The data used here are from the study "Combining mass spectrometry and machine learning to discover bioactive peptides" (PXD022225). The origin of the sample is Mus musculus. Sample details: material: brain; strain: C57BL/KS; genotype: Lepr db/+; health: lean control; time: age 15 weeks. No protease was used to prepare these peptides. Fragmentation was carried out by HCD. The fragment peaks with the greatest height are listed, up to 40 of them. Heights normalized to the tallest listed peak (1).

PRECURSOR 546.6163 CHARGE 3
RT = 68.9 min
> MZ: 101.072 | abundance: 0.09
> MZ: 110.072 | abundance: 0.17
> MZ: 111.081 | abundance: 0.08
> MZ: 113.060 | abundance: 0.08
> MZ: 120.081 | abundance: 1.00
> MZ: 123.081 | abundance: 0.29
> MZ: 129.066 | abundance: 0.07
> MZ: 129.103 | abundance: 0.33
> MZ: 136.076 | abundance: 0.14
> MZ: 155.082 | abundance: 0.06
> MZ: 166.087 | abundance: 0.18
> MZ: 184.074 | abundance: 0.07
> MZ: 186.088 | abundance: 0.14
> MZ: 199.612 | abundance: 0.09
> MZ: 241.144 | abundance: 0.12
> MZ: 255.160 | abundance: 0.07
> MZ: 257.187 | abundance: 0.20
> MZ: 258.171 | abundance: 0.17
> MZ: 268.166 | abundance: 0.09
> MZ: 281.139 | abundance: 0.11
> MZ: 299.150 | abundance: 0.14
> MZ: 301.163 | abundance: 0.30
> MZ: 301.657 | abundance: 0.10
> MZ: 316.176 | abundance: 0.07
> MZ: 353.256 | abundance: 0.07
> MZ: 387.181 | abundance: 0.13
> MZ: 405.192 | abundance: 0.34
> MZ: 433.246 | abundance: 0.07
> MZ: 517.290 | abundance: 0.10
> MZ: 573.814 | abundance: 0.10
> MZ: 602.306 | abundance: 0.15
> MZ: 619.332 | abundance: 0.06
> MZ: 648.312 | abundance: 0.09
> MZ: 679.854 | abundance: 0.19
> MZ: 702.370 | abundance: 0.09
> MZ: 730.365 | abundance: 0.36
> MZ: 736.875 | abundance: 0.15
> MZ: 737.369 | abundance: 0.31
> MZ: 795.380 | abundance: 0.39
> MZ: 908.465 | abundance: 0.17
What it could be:
1. RSGPFGQIFRPDNF - tentative, 50%
2. RSGPFGQLFRPDNF - tentative, 50%
Measured neutral mass: 1636.827 Da
Annotated peaks for the leading candidate: 120.08 F immonium; 795.38 y6; 730.37 b7; 301.16 b3; 679.85 b12^2; 166.09 y1; 908.47 y7; 736.88 b13^2; 602.31 b6; 186.09 int. GQ; 573.81 b10^2; 301.66 b6^2; 702.37 a7; 199.61 b4^2; 648.31 y5; 101.07 Q immonium; 155.08 int. GP